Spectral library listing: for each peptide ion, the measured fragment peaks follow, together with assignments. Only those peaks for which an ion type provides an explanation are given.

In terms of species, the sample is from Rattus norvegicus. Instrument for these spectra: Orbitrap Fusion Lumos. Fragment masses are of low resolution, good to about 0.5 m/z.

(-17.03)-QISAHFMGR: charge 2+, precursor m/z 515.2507
157.1,19 = y1-H2O
175.1,50 = y1
197.1,37 = a2
215.1,18 = y2-NH3
232.2,23 = y2
312.2,20 = b3
324.3,69 = y5 2+
345.2,11 = y3-H2O
363.1,55 = y3
403.4,18 = y7 2+
510.2,100 = y4
511.3,24 = y4 13C
520.2,31 = b5
647.3,51 = y5
648.3,12 = y5 13C
805.3,18 = y7
Estimated probability: 0.99